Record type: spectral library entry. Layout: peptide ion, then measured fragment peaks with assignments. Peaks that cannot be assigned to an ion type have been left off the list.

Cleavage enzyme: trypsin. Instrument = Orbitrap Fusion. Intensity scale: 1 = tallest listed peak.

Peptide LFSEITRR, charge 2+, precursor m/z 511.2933
112.086 <0.08> (immonium R-NH3)
120.080 <0.45> (immonium F)
175.118 <0.76> (y1)
217.081 <0.06> (internal SE)
233.164 <1.00> (a2)
261.159 <0.39> (b2)
273.179 <0.19> (y4++)
348.191 <0.06> (b3)
381.216 <0.29> (y6++)
415.241 <0.09> (y3-NH3)
432.267 <0.14> (y3)
446.235 <0.07> (y7-NH3++)
454.751 <0.45> (y7++)
459.222 <0.05> (b4-H2O)
502.287 <0.50> (precursor-H2O++)
528.325 <0.11> (y4-NH3)
545.349 <0.11> (y4)
657.362 <0.11> (y5-NH3)
743.416 <0.09> (y6-H2O)
744.399 <0.76> (y6-NH3)
761.423 <0.38> (y6)
847.459 <0.22> (b7)
891.465 <0.16> (y7-NH3)
908.484 <0.08> (y7)
Reliability: confident

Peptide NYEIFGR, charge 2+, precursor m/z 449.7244
102.055 <0.05> (immonium E)
120.081 <0.13> (immonium F)
136.075 <0.39> (immonium Y)
158.092 <0.04> (y1-NH3)
175.119 <0.11> (y1)
205.097 <0.04> (internal FG)
215.114 <0.05> (y2-NH3)
232.140 <0.14> (y2)
250.118 <0.81> (a2)
261.087 <0.12> (b2-NH3)
265.118 <0.06> (internal YE-CO)
278.113 <0.20> (b2)
293.113 <0.07> (internal YE)
362.183 <0.10> (y3-NH3)
379.209 <0.45> (y3)
390.130 <0.06> (b3-NH3)
407.156 <0.13> (b3)
492.293 <0.73> (y4)
603.325 <0.26> (y5-H2O)
621.335 <1.00> (y5)
784.396 <0.08> (y6)
Reliability: confident

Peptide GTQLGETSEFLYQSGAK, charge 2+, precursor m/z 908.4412
147.112 <0.09> (y1)
214.153 <0.08> (internal QL-CO)
242.148 <0.09> (internal QL)
269.124 <0.53> (b3-H2O)
275.171 <0.10> (y3)
287.134 <0.47> (b3)
362.202 <0.26> (y4)
372.223 <0.08> (a4)
400.218 <0.14> (b4)
457.240 <0.07> (b5)
490.262 <0.29> (y5)
569.254 <0.07> (b6-NH3)
653.324 <0.46> (y6)
669.315 <0.09> (b7-H2O)
766.408 <0.28> (y7)
820.407 <0.19> (y15-H2O++)
913.478 <0.26> (y8)
1042.514 <0.26> (y9)
1050.475 <0.07> (b10)
1129.548 <0.60> (y10)
1230.598 <0.63> (y11)
1359.650 <0.16> (y12)
1399.633 <0.10> (y13-NH3)
1416.660 <1.00> (y13)
1511.721 <0.07> (y14-H2O)
1529.739 <0.22> (y14)
Reliability: confident

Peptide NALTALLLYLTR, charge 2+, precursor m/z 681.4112
136.075 <0.17> (immonium Y)
158.092 <0.35> (a2)
175.119 <0.12> (y1)
186.087 <0.44> (b2)
215.140 <0.11> (internal LT)
276.166 <0.17> (y2)
281.159 <0.08> (b3-H2O)
282.146 <0.10> (b3-NH3)
286.176 <0.09> (internal ALT)
299.171 <0.60> (b3)
389.252 <0.20> (y3)
400.221 <0.08> (b4)
453.244 <0.15> (b5-H2O)
552.312 <0.41> (y4)
566.333 <0.08> (b6-H2O)
567.317 <0.08> (b6-NH3)
584.343 <0.13> (b6)
665.398 <0.39> (y5)
672.412 <0.09> (precursor-H2O++)
778.482 <0.63> (y6)
891.567 <0.46> (y7)
962.603 <0.40> (y8)
1063.650 <1.00> (y9)
1176.739 <0.29> (y10)
Reliability: confident